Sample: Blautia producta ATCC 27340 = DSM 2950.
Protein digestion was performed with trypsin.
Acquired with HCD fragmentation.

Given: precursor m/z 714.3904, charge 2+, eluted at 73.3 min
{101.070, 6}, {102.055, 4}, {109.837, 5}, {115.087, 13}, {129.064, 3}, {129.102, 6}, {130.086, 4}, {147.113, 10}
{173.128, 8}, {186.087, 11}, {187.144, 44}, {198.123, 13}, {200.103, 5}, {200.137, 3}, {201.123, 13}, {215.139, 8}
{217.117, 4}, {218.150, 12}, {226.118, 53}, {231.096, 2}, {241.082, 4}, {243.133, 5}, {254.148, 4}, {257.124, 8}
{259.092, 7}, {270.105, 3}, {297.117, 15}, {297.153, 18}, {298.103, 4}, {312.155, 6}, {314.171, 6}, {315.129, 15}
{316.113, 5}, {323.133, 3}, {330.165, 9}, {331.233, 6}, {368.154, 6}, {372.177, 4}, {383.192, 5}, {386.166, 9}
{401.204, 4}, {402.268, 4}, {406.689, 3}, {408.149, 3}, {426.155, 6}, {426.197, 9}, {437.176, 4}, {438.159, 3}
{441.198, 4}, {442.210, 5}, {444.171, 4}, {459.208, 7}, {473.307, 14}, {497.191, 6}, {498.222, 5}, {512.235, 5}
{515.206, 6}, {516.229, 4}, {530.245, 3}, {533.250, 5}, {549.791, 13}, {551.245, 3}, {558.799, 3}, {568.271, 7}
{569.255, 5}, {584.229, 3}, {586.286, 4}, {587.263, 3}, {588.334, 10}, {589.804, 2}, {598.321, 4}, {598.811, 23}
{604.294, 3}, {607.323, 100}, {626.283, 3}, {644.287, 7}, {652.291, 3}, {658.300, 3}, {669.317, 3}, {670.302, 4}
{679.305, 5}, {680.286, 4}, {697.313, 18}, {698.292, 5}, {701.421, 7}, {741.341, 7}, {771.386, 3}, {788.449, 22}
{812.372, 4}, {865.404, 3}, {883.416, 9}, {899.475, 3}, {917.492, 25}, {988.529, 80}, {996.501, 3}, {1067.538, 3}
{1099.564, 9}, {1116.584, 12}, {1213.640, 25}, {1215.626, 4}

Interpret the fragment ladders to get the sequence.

Converting the precursor at m/z 714.3904 (2+) to neutral mass gives 1426.766 Da.

y ions in order from the C-terminus, measured from water plus a proton (19.018):
y1 147.113: +128.095 = K
y2 218.150: +71.037 = A
y3 331.233: +113.083 = L/I
y4 402.268: +71.035 = A
y5 473.307: +71.039 = A
y6 588.334: +115.027 = D
y7 701.421: +113.087 = L/I
y8 788.449: +87.028 = S
y9 917.492: +129.043 = E
y10 988.529: +71.037 = A
y11 1116.584: +128.055 = Q
y12 1213.640: +97.056 = P
Last y ion to MH+: 214.13 = perhaps L/I + T (order unknown)

Sequence with mass gaps: [214.13 Da]PQAESLDAALAK. L is written for L/I.

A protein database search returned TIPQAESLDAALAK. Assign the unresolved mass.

TI weighs 214.132, for the gap of 214.13.
Peptide mass: 1426.767 Da (calculated).

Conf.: 99%
Ion assignments: immonium Q 101.070, immonium E 102.055, y1-H2O 129.102, y1-NH3 130.086, y1 147.113, a2 187.144, internal PQ-CO 198.123, internal QA 200.103, y2-H2O 200.137, y2-NH3 201.123, b2 215.139, y2 218.150, internal PQ 226.118, internal PQA 297.153, internal ESL-H2O 312.155, internal ESL 330.165, y3 331.233, internal AESL 401.204, y4 402.268, internal PQAE 426.197, y5 473.307, y11-H2O²⁺ 549.791, y11²⁺ 558.799, y6 588.334, y12-H2O²⁺ 598.321, y12-NH3²⁺ 598.811, y12²⁺ 607.323, y7 701.421, y8 788.449, y9-H2O 899.475, y9 917.492, y10 988.529, y11-NH3 1099.564, y11 1116.584, y12 1213.640